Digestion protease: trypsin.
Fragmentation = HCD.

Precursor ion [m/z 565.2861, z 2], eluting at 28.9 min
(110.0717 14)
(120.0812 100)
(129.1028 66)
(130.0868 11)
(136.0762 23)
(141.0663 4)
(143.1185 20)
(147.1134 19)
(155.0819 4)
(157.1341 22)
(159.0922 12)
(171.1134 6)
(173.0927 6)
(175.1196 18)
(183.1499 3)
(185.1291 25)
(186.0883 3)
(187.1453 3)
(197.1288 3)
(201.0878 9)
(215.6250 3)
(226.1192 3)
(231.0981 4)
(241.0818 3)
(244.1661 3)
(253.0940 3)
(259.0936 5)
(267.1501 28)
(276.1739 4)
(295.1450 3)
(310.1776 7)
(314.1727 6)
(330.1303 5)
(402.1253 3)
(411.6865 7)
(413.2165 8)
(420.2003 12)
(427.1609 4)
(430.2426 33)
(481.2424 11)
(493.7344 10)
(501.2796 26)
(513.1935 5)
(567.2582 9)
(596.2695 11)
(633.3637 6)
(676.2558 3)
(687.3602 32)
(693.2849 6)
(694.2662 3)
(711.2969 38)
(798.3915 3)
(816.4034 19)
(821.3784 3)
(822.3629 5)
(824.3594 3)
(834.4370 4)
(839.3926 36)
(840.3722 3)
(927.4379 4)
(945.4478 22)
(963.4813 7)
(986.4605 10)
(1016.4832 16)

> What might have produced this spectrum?
IAEEWAPASR (confidence 0.99)

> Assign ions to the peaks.
157.1341 (a2), 159.0922 (imm W), 175.1196 (y1), 185.1291 (b2), 314.1727 (b3), 330.1303 (int. AEE), 413.2165 (y4-NH3), 430.2426 (y4), 501.2796 (y5), 687.3602 (y6), 798.3915 (y7-H2O), 816.4034 (y7), 927.4379 (y8-H2O), 945.4478 (y8), 1016.4832 (y9)

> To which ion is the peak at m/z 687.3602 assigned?
The peak at m/z 687.3602 is y6: the last 6 residues (WAPASR), charge 1+.

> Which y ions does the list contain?
y1, y4, y5, y6, y7, y8 and y9.

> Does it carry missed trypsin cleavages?
None.